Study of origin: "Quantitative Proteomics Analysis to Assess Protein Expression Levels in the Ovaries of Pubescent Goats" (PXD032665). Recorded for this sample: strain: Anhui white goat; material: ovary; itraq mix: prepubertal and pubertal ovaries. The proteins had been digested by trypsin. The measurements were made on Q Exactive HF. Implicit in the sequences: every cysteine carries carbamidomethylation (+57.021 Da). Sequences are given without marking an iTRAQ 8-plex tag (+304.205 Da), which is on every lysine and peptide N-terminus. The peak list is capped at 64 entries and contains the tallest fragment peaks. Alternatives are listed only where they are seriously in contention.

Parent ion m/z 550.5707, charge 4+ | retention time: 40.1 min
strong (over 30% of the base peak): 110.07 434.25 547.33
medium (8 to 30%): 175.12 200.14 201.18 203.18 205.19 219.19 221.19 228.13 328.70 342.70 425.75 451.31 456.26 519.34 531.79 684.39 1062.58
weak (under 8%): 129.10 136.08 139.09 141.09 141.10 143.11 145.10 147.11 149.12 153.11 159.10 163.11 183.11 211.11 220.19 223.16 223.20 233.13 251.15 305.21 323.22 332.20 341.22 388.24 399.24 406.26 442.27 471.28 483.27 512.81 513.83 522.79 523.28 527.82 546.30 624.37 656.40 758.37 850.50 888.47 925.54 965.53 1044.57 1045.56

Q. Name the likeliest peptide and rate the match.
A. ELHINLIPN(+0.98)KQDR, 0.99

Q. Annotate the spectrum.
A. 110.07 -> H immonium | 547.33 -> b2 | 434.25 -> b1 | 342.70 -> b3(2+) | 228.13 -> internal-IN | 456.26 -> b5(2+) | 531.79 -> y6(2+) | 1062.58 -> y6 | 200.14 -> internal-IN-CO | 175.12 -> y1 | 425.75 -> y4(2+) | 684.39 -> b3 | 519.34 -> a2 | 483.27 -> y5(2+) | 406.26 -> a1 | 850.50 -> y4 | 305.21 -> whole tag | 965.53 -> y5 | 399.24 -> b4(2+) | 656.40 -> a3 | 251.15 -> internal-LH | 223.16 -> internal-LH-CO | 888.47 -> internal-PN(+0.98)KQD | 522.79 -> y6-H2O(2+) | 1045.56 -> y6-NH3 | 512.81 -> b6(2+) | 523.28 -> y6-NH3(2+) | 1044.57 -> y6-H2O

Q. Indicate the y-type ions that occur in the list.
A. y1, y4, y5 and y6.

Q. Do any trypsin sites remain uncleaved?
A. Uncut after K10; total 1.